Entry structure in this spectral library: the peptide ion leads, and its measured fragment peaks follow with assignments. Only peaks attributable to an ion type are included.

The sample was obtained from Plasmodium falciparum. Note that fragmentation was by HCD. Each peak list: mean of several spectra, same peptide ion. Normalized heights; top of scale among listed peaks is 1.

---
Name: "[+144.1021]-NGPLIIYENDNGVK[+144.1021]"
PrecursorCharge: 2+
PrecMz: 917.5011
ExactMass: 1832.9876
mz_values: [127.09,136.08,145.11,155.08,183.15,211.14,230.08,231.16,259.15,268.17,291.21,293.11,316.17,324.23,381.25,390.28,447.30,498.32,508.30,509.28,526.31,544.32,561.35,611.40,622.37,639.39,659.35,676.38,752.48,773.39,790.42,901.45,908.99,915.54,919.46,1064.51,1065.50,1082.52,1177.59,1178.58,1195.61,1308.69]
intensity_values: [0.037,0.141,0.298,0.043,0.044,0.091,0.040,0.081,0.245,0.070,1.000,0.035,0.083,0.050,0.034,0.178,0.311,0.442,0.046,0.176,0.732,0.125,0.542,0.421,0.057,0.626,0.051,0.112,0.229,0.050,0.198,0.056,0.079,0.050,0.142,0.036,0.083,0.285,0.037,0.077,0.216,0.063]
ann: ["internal GP-CO","Imm-Y","tag ion","internal GP","internal PL-CO","internal PL","internal ND","a1","b1","internal GPL","y1","internal YE","b2","internal PLI","internal GPLI","y2","y3","a4","b4-H2O","b4-NH3","b4","y4-NH3","y4","a5","b5-NH3","b5","y5-NH3","y5","b6","y6-NH3","y6","y7-H2O","parent-NH3^2","b7","y7","y8-H2O","y8-NH3","y8","y9-H2O","y9-NH3","y9","y10"]
Certainty: high, 99%

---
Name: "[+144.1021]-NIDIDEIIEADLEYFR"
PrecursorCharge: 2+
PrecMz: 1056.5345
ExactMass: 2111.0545
mz_values: [136.08,145.11,175.12,201.09,201.12,215.14,227.18,229.12,243.13,245.08,259.15,372.24,485.25,487.26,600.35,715.37,727.38,842.41,844.42,913.44,957.50,1042.49,1070.59,1155.57]
intensity_values: [0.322,0.183,0.287,0.051,0.084,0.161,0.067,0.085,0.157,0.055,0.332,0.207,0.195,1.000,0.232,0.316,0.444,0.114,0.366,0.158,0.159,0.181,0.071,0.242]
ann: ["Imm-Y","tag ion","y1","internal EA","internal ID-CO","internal EI-CO","internal II","internal ID","internal EI","internal DE","b1","b2","y3","b3","b4","b5","y5","y6","b6","y7","b7","y8","b8","y9"]
Certainty: high, 99%

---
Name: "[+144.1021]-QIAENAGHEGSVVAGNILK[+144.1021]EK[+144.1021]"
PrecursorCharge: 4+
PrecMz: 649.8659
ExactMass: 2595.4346
mz_values: [110.07,145.11,226.12,244.13,273.17,291.22,386.25,402.25,403.27,420.26,457.29,483.25,545.35,547.77,576.28,580.87,586.33,590.35,609.35,610.79,619.80,630.40,645.36,645.61,645.86,660.33,669.33,679.94,692.46,700.38,718.87,723.45,751.96,771.41,772.41,775.44,805.54,807.98,816.48,828.44,839.92,1089.69,1160.73]
intensity_values: [0.844,0.390,0.197,0.149,0.397,0.697,0.229,0.194,0.168,0.589,0.221,0.783,0.335,0.726,0.322,0.486,0.308,0.379,0.162,0.368,0.275,0.630,0.507,0.615,0.618,0.278,0.223,0.190,0.436,0.384,0.238,0.190,0.955,0.365,0.191,0.177,0.455,0.178,0.745,1.000,0.151,0.314,0.349]
ann: ["Imm-H","tag ion","internal GSV-H2O","internal GSV","b1","y1","b2","y2-H2O","y4^2","y2","b3","b8^2","y7^2","b9^2","b10^2","y8^2","b4","y14^3","y15^3","b11-H2O^2","b11^2","y9^2","parent-H2O^4","parent-NH3^4","parent-NH3^4+i","b12-H2O^2","b12^2","y10^2","y3","b5","b13^2","y11^2","y12^2","b6","b6+i","y20^3","y4","y13-NH3^2","y13^2","b7","b16^2","y7","y8"]
Certainty: high, 99%

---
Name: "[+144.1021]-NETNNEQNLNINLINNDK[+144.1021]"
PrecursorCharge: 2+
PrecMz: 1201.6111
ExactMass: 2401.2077
mz_values: [145.11,200.14,202.08,226.08,228.14,229.09,230.08,244.09,259.15,291.22,342.18,344.12,360.20,388.20,406.24,471.23,489.24,520.29,617.31,634.33,700.30,717.33,747.42,818.38,829.35,846.37,860.50,957.41,974.43,974.54,1071.45,1072.47,1087.62,1088.48,1184.54,1314.75,1315.60]
intensity_values: [0.273,0.062,0.062,0.059,0.128,0.138,0.089,0.081,0.246,1.000,0.071,0.048,0.078,0.197,0.163,0.086,0.134,0.187,0.123,0.635,0.072,0.300,0.302,0.090,0.056,0.304,0.146,0.083,0.160,0.255,0.106,0.054,0.099,0.224,0.059,0.062,0.084]
ann: ["tag ion","internal NL-CO","internal ND-CO","internal NE-H2O","internal NL","internal NN","internal ND","internal NE","b1","y1","internal NLN","internal NND","a2","b2","y2","b3-H2O","b3","y3","y4-NH3","y4","b5-NH3","b5","y5","a6","b6-NH3","b6","y6","b7-NH3","b7","y7","b8-NH3","b8-NH3+i","y8","b8","b9-NH3","y10","b10"]
Certainty: high, 99%

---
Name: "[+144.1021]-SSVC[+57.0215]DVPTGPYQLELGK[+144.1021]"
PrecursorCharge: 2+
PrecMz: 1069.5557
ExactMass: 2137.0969
mz_values: [136.08,145.11,204.15,232.14,291.22,319.17,348.24,375.13,389.18,390.25,418.24,461.32,516.25,550.28,572.36,578.27,590.37,644.31,675.29,693.30,703.45,764.37,774.36,792.37,814.48,831.51,1091.63,1148.65,1249.69,1328.73,1346.75,1445.81]
intensity_values: [0.036,0.100,0.021,0.074,0.297,0.092,0.165,0.017,0.031,0.099,0.189,0.150,0.028,0.044,0.028,0.072,0.107,0.048,0.031,1.000,0.094,0.060,0.016,0.385,0.028,0.038,0.070,0.096,0.030,0.031,0.349,0.028]
ann: ["Imm-Y","tag ion","a1","b1","y1","b2","y2","internal VC[+57.0215]D","internal PYQ","a3","b3","y3","internal PTGPY","a4","y4-H2O","b4","y4","internal PTGPYQ","b5-H2O","b5","y5","a6","b6-H2O","b6","y6-NH3","y6","y8","y9","y10","y11-H2O","y11","y12"]
Certainty: high, 99%